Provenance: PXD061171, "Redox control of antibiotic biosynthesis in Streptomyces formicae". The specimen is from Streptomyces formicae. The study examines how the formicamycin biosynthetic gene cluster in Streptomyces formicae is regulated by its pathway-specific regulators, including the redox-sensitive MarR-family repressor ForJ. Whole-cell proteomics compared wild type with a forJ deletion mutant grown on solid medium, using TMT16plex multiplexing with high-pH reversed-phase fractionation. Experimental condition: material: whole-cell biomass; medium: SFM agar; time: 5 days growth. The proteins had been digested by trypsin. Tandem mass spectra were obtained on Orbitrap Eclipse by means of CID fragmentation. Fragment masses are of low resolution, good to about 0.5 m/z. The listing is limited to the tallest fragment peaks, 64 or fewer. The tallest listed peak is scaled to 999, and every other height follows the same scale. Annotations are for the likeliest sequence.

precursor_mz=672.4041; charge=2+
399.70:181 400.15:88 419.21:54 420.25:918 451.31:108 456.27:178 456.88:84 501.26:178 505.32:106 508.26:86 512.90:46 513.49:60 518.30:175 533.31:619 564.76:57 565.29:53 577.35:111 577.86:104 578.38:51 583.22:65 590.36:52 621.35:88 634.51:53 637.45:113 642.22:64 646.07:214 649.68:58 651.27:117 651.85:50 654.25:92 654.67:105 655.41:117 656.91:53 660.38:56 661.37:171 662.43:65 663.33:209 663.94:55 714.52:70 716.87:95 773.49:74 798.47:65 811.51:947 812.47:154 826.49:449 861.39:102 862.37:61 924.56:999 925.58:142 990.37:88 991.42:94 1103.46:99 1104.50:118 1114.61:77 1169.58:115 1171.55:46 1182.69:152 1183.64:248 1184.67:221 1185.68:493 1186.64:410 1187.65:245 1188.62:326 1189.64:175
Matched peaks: 924.56 y_8, 811.51 y_7, 420.25 b_1, 533.31 b_2, 826.49 b_5, 663.33 precursor-H2O^2+, 501.26 y_4-NH3, 518.30 y_4, 812.47 y_7 isotope, 925.58 y_8 isotope, 1169.58 b_8, 505.32 a_2, 714.52 y_6, 798.47 a_5
Plausible peptides:
1. (tmtpro)-DIPPVPFVR (0.99)
PTMs: a TMTpro tag on the N-terminus | Elemental formula: C58[13C]7H103N13[15N]2O15 | Error: +0.2 ppm | Cleavages seen: 5 of 8 | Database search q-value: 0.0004 | Protein: Flavodoxin (KY5_7219, A0A291QL31) | Location: 98-106 | Protein's organism: Streptomyces formicae | Observed mass: 1342.794 Da | Stretches of unproven order: P4-V5, P6-V8